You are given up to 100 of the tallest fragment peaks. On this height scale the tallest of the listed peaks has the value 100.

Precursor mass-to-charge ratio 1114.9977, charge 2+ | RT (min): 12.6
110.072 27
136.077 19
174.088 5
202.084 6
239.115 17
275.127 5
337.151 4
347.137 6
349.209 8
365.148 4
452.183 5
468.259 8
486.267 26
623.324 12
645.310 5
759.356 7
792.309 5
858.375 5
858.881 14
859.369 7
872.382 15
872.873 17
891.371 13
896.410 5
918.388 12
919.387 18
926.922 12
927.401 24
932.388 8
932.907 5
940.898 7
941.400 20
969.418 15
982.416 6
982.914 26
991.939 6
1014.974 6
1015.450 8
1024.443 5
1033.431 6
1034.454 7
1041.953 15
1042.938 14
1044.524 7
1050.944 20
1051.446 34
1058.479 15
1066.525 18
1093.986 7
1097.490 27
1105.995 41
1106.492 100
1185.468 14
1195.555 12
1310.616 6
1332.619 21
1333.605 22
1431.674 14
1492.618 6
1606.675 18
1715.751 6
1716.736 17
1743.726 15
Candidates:
1) NSYSC(+57.02)SVVHEGLHNHHTTK plus a sodium ion in place of a proton (+21.982 Da), site not determined, probability 90%
Measured neutral mass: 2227.981 Da
Fragment ions:
110.07 H immonium
136.08 Y immonium
174.09 a2
202.08 b2
239.12 HT internal
275.13 HH internal
337.15 a3
347.14 b3-H2O
349.21 y3
365.15 b3
452.18 b4
468.26 y4-H2O
486.27 y4
623.32 y5
872.38 b15²⁺
932.39 b16-NH3²⁺
940.90 b16²⁺
982.42 b17-H2O²⁺
982.91 b17-NH3²⁺
1033.43 b18-NH3²⁺
1034.45 b9
1041.95 b18²⁺
1044.52 y9
1106.00 parent-H2O²⁺
1106.49 parent-NH3²⁺
1185.47 b10
1195.56 y10
1332.62 y11
1431.67 y12
1492.62 b13
1606.68 b14
1743.73 b15

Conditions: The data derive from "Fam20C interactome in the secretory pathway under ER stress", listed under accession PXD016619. The sample under study is from Homo sapiens. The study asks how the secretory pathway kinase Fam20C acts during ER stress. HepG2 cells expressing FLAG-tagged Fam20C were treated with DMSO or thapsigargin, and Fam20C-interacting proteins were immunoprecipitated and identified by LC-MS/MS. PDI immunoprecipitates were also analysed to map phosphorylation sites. Recorded for this sample: strain: HepG2; material: cells; genotype: FLAG-tagged Fam20C overexpression; extract: anti-FLAG immunoprecipitation, in-gel digest. Protein cleavage by trypsin. Acquisition details: instrument Q Exactive, fragmentation HCD.